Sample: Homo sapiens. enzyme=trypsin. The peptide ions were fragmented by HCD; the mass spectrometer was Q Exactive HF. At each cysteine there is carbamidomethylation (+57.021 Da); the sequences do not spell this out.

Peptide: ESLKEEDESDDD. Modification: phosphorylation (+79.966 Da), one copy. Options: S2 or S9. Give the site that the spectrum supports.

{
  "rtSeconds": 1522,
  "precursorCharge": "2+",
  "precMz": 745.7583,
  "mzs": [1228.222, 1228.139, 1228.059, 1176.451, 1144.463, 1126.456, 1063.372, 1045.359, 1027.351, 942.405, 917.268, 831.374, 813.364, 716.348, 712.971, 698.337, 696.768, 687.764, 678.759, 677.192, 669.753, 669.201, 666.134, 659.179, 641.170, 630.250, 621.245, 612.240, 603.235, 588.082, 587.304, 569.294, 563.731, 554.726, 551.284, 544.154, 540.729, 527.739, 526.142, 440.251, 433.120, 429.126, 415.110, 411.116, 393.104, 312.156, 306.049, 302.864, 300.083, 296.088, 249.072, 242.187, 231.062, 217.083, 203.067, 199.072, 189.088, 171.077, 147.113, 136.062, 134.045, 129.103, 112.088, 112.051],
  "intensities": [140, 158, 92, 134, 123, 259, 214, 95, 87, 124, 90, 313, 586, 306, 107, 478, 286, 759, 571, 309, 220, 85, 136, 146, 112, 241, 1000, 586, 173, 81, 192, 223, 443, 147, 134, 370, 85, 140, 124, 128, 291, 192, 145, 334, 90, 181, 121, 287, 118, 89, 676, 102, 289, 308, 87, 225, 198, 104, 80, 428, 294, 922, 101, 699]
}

On the basis of b2 at 217.083, b6 at 716.348 and b7 at 831.374, the site that fits is S9, not S2. Answer: S9 (ESLKEEDES[+79.9663]DDD).

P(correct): 0.99
Peak annotations:
134.045 y1 +D
249.072 y2 +D
217.083 b2 +ES
587.304 b5 +LKE
716.348 b6 +E
831.374 b7 +D
231.062 y2-H2O
433.120 y4-H3PO4
677.192 y6-H3PO4
1063.372 y9-H3PO4
1176.451 y10-H3PO4
199.072 b2-H2O
312.156 b3-H2O
440.251 b4-H2O
569.294 b5-H2O
698.337 b6-H2O
813.364 b7-H2O
942.405 b8-H2O
1144.463 b10-H3PO4
630.250 b11-H3PO4 2+
189.088 a2
696.768 prec-H3PO4 2+